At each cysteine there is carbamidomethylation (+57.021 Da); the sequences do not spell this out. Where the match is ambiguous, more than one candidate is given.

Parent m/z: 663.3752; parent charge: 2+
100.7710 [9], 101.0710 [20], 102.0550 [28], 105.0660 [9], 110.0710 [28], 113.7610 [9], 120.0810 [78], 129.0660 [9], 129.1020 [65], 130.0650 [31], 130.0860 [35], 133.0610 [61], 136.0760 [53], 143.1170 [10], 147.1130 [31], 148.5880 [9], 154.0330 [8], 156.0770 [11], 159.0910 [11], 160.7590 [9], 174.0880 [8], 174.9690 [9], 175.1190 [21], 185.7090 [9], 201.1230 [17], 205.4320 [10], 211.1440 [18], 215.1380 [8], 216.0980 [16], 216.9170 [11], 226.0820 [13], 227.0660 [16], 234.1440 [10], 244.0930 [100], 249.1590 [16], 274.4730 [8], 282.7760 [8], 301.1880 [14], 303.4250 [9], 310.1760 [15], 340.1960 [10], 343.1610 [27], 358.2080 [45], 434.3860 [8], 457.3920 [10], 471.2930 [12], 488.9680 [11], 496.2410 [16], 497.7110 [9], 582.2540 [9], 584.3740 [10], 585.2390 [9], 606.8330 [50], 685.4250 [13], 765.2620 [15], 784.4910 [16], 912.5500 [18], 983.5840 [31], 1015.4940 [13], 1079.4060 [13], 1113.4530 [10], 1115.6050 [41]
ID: DQVAQVTLIGPGK (prob. 99%)
Formula: C58H100N16O19 | Mass error: +0.6 ppm | Cleavages seen: 10 of 12 | Protein: Possible enoyl-CoA hydratase EchA21 (Enoyl hydrase) (Unsaturated acyl-CoA hydratase) (Crotonase) (echA21, P75019) | Organism: Mycobacterium tuberculosis | Precursor neutral mass: 1324.736 Da | Stretches of unproven order: D1-Q2, P11-G12
Ion assignments:
100.7710 [9] "unassigned", 101.0710 [20] "immonium Q", 102.0550 [28] "unassigned", 105.0660 [9] "unassigned", 110.0710 [28] "unassigned", 113.7610 [9] "unassigned", 120.0810 [78] "unassigned", 129.0660 [9] "unassigned", 129.1020 [65] "y1-H2O", 130.0650 [31] "unassigned", 130.0860 [35] "y1-NH3", 133.0610 [61] "unassigned", 136.0760 [53] "unassigned", 143.1170 [10] "unassigned", 147.1130 [31] "y1", 148.5880 [9] "unassigned", 154.0330 [8] "unassigned", 156.0770 [11] "unassigned", 159.0910 [11] "unassigned", 160.7590 [9] "unassigned", 174.0880 [8] "unassigned", 174.9690 [9] "unassigned", 175.1190 [21] "unassigned", 185.7090 [9] "unassigned", 201.1230 [17] "unassigned", 205.4320 [10] "unassigned", 211.1440 [18] "unassigned", 215.1380 [8] "unassigned", 216.0980 [16] "a2", 216.9170 [11] "unassigned", 226.0820 [13] "b2-H2O", 227.0660 [16] "b2-NH3", 234.1440 [10] "unassigned", 244.0930 [100] "b2", 249.1590 [16] "unassigned", 274.4730 [8] "unassigned", 282.7760 [8] "unassigned", 301.1880 [14] "y3", 303.4250 [9] "unassigned", 310.1760 [15] "unassigned", 340.1960 [10] "y4-H2O", 343.1610 [27] "b3", 358.2080 [45] "y4", 434.3860 [8] "unassigned", 457.3920 [10] "unassigned", 471.2930 [12] "y5", 488.9680 [11] "unassigned", 496.2410 [16] "unassigned", 497.7110 [9] "unassigned", 582.2540 [9] "unassigned", 584.3740 [10] "y6", 585.2390 [9] "unassigned", 606.8330 [50] "unassigned", 685.4250 [13] "y7", 765.2620 [15] "unassigned", 784.4910 [16] "y8", 912.5500 [18] "y9", 983.5840 [31] "y10", 1015.4940 [13] "unassigned", 1079.4060 [13] "unassigned", 1113.4530 [10] "unassigned", 1115.6050 [41] "unassigned"

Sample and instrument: The study's record names Homo sapiens and Mycobacterium tuberculosis H37Rv. Experimental condition: material: exhaled breath condensate; extract: total protein, trypsin digest. The digestion used trypsin. Mass spectrometer used: Q Exactive HF-X.